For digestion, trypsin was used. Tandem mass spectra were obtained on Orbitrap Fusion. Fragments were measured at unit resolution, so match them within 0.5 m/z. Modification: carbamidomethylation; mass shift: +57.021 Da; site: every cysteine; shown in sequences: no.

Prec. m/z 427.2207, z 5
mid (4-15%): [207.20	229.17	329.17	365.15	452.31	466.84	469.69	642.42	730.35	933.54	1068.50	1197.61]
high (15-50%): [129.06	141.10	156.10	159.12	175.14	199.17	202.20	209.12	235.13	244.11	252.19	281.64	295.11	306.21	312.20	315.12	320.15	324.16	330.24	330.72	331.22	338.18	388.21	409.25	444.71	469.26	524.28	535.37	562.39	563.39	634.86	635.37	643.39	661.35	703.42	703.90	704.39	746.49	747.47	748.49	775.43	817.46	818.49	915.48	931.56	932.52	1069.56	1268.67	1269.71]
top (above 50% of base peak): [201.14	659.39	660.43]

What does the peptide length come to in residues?
The peptide has 20 residues.

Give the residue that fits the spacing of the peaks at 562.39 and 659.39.
Observed 97.00, residue mass 97.05, matched to proline (P).

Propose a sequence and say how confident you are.
#1 AGADIISVHAEHNASPHLHR (99%)

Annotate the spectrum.
659.39 -> y5; 817.46 -> y7; 746.49 -> y6; 129.06 -> b2; 175.14 -> y1; 562.39 -> y4; 312.20 -> y2; 931.56 -> y8; 330.24 -> y5++; 818.49 -> y7 isotope; 281.64 -> y4++; 703.42 -> y12++; 1268.67 -> y11; 634.86 -> y11++; 563.39 -> y4 isotope; 315.12 -> b4; 469.26 -> y12+++; 409.25 -> y7++; 1068.50 -> y9; 1197.61 -> y10; 642.42 -> y5-NH3